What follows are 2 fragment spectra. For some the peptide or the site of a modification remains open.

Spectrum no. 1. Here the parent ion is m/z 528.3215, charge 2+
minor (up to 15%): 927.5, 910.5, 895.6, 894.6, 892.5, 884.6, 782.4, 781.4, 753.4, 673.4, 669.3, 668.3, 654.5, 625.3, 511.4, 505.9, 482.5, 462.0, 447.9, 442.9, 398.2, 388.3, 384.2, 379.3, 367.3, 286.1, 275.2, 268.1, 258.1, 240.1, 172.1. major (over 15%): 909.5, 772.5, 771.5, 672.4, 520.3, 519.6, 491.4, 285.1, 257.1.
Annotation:
mz,ion
771.5,y6
519.6,precursor-H2O++
672.4,y5
257.1,a2
772.5,y6 isotope
285.1,b2
909.5,b7
673.4,y5 isotope
781.4,b6
384.2,b3
910.5,b7 isotope
442.9,y7++
668.3,b5
172.1,b1
782.4,b6 isotope
388.3,y3
367.3,b3-NH3
275.2,y2
268.1,b2-NH3
892.5,b7-NH3
669.3,b5 isotope
884.6,y7
Assignment: [+57.0215]-NLVFHLKK - likely
Neutral mass: 1054.628 Da

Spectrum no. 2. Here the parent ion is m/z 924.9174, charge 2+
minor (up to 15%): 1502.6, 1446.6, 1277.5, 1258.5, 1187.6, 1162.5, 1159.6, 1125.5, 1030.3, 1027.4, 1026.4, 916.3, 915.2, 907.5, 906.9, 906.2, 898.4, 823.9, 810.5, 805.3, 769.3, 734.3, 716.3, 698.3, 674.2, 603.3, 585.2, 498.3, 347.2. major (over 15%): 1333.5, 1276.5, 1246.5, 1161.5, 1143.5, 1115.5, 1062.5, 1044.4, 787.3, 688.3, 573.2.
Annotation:
mz,ion
573.2,y5
688.3,y6
1276.5,b12
1115.5,y10
1044.4,y9
1161.5,b11
787.3,y7
1333.5,y12
1143.5,b11-H2O
1246.5,y11
1062.5,b10
898.4,y8-H2O
603.3,b6
1027.4,y9-NH3
916.3,y8
716.3,b7-H2O
805.3,b8
769.3,y7-H2O
734.3,b7
1502.6,b14
347.2,y3
1446.6,y13
1258.5,b12-H2O
1026.4,y9-H2O
585.2,b6-H2O
1277.5,b12 isotope
823.9,y15++
498.3,b5-H2O
1162.5,b11 isotope
Assignment: TTEALSMAQEVDPEGDR - confident
Theoretical neutral mass: 1847.8207 Da | Intensity explained: 91% | Bond coverage: 11 of 16 | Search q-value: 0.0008 | Neutral mass: 1847.820 Da

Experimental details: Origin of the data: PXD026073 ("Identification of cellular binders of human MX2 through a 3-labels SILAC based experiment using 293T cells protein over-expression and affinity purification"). Sample species: Homo sapiens. Enzyme: trypsin. Tandem mass spectra were obtained on LTQ Orbitrap Velos. The fragment scans are low resolution (about ±0.5 m/z).